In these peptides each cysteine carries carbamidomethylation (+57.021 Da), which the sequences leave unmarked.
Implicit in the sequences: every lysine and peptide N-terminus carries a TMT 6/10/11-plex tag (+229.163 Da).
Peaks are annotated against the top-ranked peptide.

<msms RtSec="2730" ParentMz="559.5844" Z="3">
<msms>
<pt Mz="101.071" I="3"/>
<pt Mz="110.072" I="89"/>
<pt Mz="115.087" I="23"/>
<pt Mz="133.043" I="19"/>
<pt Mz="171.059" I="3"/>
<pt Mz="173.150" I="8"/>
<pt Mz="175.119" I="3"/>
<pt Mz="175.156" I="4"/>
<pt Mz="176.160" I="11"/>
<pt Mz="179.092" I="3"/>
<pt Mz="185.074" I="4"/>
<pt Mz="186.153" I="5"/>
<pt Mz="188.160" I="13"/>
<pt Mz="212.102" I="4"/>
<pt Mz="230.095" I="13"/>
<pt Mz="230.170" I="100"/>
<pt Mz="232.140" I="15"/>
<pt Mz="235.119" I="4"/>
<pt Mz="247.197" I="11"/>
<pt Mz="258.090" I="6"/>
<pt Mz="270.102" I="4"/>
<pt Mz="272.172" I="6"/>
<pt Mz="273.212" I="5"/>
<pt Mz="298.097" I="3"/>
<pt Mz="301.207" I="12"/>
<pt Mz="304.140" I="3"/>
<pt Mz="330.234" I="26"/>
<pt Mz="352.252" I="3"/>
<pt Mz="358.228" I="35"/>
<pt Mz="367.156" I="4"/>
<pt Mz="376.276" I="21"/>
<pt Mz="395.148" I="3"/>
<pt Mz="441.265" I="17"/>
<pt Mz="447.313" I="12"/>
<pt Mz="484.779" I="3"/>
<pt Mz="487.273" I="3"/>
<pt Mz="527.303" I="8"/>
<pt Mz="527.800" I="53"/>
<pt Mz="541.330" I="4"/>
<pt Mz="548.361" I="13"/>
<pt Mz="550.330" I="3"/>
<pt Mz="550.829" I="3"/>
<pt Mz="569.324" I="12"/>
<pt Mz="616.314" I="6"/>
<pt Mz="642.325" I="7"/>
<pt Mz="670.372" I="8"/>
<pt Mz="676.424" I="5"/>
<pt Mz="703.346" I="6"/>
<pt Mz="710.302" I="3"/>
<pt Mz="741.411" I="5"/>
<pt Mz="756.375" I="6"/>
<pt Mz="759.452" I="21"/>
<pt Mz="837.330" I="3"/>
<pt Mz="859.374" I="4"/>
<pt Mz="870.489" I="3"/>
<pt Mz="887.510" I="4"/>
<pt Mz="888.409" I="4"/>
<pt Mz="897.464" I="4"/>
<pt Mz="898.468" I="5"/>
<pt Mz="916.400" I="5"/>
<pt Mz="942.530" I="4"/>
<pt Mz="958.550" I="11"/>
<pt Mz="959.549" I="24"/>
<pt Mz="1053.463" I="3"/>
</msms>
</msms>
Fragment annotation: {"175.119": "y1", "232.140": "y2", "837.330": "y7", "487.273": "b2", "616.314": "b3", "703.346": "b4", "101.071": "immonium Q", "110.072": "immonium H", "133.043": "immonium C(cam)", "230.170": "tag ion"}
Best candidate: EQESHCICGN[+0.9840]GR [25%]

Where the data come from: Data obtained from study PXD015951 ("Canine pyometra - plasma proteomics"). This sample is of Canis lupus familiaris origin. Lithium-heparin plasma; BCA, reduction (DTT), alkylation (IAA), acetone precipitation, trypsin digestion; TMT sixplex labelling with pooled internal standard at 126; nanoLC C18 50 cm, 120 min gradient; Q Exactive Plus DDA Top8 positive mode, HCD. Sample conditions: material: blood plasma. The proteins underwent trypsin digestion. For these measurements the instrument was Q Exactive Plus.